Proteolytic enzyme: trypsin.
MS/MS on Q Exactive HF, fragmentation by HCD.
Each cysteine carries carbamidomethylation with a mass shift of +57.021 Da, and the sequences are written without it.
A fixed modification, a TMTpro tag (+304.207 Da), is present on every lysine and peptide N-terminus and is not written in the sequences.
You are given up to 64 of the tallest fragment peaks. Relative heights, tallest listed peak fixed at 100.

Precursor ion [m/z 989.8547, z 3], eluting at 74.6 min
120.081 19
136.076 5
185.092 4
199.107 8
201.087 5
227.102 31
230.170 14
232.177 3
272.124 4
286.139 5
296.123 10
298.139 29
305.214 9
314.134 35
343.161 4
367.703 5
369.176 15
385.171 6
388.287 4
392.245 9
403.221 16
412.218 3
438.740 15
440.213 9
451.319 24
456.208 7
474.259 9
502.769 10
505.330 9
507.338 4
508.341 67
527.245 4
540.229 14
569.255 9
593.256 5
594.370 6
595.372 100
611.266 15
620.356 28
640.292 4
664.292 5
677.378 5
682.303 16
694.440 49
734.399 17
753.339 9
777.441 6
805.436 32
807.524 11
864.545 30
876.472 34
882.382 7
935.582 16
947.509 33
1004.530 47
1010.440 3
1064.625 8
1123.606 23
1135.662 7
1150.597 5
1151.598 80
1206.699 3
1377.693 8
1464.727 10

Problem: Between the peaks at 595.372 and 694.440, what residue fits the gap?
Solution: The two peaks differ by 99.068; this matches valine (V), residue mass 99.068.

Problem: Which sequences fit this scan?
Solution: SIDGGAAAGFPESPEAAAEAGLVSGK - almost certain

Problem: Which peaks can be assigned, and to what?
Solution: y1 (451.319), y2 (508.341), y3 (595.372), y4 (694.440), y5 (807.524), y6 (864.545), y7 (935.582), y8 (1064.625), y9 (1135.662), y10 (1206.699), b1 (392.245), b2 (505.330), b3 (620.356), b4 (677.378), b5 (734.399), b6 (805.436), b7 (876.472), b8 (947.509), b9 (1004.530), b10 (1151.598), b12 (1377.693), b13 (1464.727), a6 (777.441), a10 (1123.606), internal-SP (185.092), internal-PE-CO (199.107), internal-EA (201.087), internal-PE (227.102), internal-EAA (272.124), internal-IDG (286.139), internal-PES-H2O (296.123), internal-PEA (298.139), internal-PES (314.134), internal-IDGG (343.161), internal-PEAA (369.176), internal-SPEA (385.171), internal-PEAAA (440.213), internal-PESPE (540.229), internal-PEAAAE (569.255), internal-PESPEA (611.266), F immonium (120.081), whole tag (305.214)

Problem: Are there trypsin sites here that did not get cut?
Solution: No.

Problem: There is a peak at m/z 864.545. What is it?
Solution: It is y6 at m/z 864.545: the last 6 residues (GLVSGK), charge 1+.